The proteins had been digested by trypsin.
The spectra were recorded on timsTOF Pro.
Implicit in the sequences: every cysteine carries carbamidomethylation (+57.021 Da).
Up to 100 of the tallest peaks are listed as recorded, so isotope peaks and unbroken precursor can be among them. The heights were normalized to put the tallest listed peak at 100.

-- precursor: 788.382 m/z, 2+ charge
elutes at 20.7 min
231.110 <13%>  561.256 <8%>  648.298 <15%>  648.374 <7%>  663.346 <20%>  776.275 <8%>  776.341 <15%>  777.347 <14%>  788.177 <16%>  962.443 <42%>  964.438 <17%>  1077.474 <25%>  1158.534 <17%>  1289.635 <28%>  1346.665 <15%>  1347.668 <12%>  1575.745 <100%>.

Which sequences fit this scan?
TQGVIDSVQDDDKR 0.99

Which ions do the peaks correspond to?
ion	m/z
y(5)	648.298
y(6)	776.341
y(8)	962.443
y(9)	1077.474
y(11)	1289.635
y(12)	1346.665
b(11)	1158.534
y(6) M+1	777.347
y(12) M+1	1347.668

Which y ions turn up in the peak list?
y5, y6, y8, y9, y11 and y12.

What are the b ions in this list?
b11.

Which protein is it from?
Polyamine oxidase (Exo-N4-amino) 1 isoform X1 (paox1, A0A9Q9YCT3, Cyprinus carpio), residues 186 to 199 (shared; other genes: 3).